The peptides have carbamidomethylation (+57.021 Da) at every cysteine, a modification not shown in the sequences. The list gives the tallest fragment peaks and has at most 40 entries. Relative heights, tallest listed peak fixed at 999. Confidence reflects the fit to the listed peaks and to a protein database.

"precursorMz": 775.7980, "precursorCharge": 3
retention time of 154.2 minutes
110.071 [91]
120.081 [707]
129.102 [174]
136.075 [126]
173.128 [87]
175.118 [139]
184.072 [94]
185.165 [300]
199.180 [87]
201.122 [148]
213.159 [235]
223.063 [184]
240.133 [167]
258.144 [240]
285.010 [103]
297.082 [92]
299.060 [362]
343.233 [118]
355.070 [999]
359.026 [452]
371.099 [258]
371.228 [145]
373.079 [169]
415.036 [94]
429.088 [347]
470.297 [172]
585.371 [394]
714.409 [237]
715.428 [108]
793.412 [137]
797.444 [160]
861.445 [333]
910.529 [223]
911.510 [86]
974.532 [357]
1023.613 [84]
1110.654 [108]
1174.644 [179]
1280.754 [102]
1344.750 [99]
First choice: ISGLLVSVLVGLSILM(+15.99)EPILSR, probability 0.90
Chemical formula: C106H189N25O30S
Error: -1.3 ppm
Matched intensity: 38%
Backbone bonds with an ion: 10 of 21
Order not shown by the fragments: I1-S2, L5-V10, G11-L12, S13-I14, P18-S21
Explained peaks: 175.118 -> y1, 585.371 -> y5, 714.409 -> y6, 861.445 -> y7, 974.532 -> y8, 1174.644 -> y10, 1344.750 -> y12, 201.122 -> b2, 258.144 -> b3, 371.228 -> b4, 797.444 -> y7-64, 910.529 -> y8-64, 1023.613 -> y9-64, 1110.654 -> y10-64, 1280.754 -> y12-64, 240.133 -> b3-18, 173.128 -> a2, 343.233 -> a4

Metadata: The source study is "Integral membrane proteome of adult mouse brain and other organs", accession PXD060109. Sample species: Mus musculus. Enzyme: trypsin.